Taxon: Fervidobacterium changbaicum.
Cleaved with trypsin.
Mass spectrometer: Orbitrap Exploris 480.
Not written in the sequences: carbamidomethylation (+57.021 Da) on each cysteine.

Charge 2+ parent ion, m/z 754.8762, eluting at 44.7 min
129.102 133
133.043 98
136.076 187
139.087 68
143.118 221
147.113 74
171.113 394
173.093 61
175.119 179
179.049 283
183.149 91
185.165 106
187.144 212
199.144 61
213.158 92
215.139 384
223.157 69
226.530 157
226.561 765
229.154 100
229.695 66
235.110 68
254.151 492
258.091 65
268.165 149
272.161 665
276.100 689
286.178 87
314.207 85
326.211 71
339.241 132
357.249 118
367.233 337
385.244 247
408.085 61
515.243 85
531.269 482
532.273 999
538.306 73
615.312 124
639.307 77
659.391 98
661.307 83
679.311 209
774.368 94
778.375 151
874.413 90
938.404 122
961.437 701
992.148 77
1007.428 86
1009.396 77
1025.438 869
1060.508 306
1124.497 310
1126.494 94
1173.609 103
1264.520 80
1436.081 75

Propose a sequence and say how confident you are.
1) VATLVSCVM(ox)PNSSK	very strong, 99%

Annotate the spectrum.
129.10 y1-H2O
133.04 imm C(cam)
143.12 a2
147.11 y1
171.11 b2
173.09 AT internal
185.17 LV-CO internal
187.14 TL-CO internal
213.16 LV internal
215.14 TL internal
254.15 b3-H2O
268.17 ATL-H2O internal
272.16 b3
286.18 ATL internal
314.21 TLV internal
357.25 a4
367.23 b4-H2O
385.24 b4
515.24 y5-NH3
532.27 y5
615.31 y6-CH4SO
679.31 y6
778.38 y7
874.41 y8-CH4SO
938.40 y8
961.44 y9-CH4SO
1007.43 y9-H2O
1025.44 y9
1060.51 y10-CH4SO
1124.50 y10

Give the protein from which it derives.
Methionine--tRNA ligase (metG, A0ABX5QQR1), residues 456 to 469.

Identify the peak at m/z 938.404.
It is y8 at m/z 938.404: the last 8 residues (CVMPNSSK), charge 1+.